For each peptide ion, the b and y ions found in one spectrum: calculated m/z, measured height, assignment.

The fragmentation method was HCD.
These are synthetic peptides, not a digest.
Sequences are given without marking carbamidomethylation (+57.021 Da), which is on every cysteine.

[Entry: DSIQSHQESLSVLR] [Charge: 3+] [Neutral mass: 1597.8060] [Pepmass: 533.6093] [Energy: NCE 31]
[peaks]
1155.61 (10.2%) y_10
1068.58 (10.2%) y_9
1012.43 (8.5%) b_9
931.52 (54.2%) y_8
925.40 (3.4%) b_8
803.46 (40.7%) y_7
796.36 (5.1%) b_7
742.40 (8.5%) y_13++
698.88 (84.8%) y_12++
674.42 (50.8%) y_6
642.34 (79.6%) y_11++
587.39 (37.3%) y_5
578.31 (100.0%) y_10++
534.79 (69.5%) y_9++
474.30 (94.9%) y_4
463.20 (5.1%) b_8++
387.27 (18.6%) y_3
316.15 (6.8%) b_3
288.20 (15.3%) y_2
203.07 (35.6%) b_2
175.12 (23.7%) y_1
//

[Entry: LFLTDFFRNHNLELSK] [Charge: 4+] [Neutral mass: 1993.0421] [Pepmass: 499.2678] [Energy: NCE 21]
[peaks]
810.91 (8.0%) y_13++
760.39 (5.0%) y_12++
702.87 (1.0%) y_11++
629.34 (1.0%) y_10++
627.66 (33.0%) y_15+++
578.64 (100.0%) y_14+++
540.94 (11.0%) y_13+++
507.26 (1.0%) y_12+++
468.92 (2.0%) y_11+++
261.16 (13.0%) b_2
//

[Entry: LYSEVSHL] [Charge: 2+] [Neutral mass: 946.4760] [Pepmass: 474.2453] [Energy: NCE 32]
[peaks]
834.40 (29.0%) y_7
816.39 (11.0%) b_7
671.34 (100.0%) y_6
584.30 (11.0%) y_5
455.26 (19.0%) y_4
408.70 (2.0%) b_7++
364.19 (2.0%) b_3
356.19 (46.0%) y_3
277.15 (19.0%) b_2
269.16 (64.0%) y_2
132.10 (5.0%) y_1
//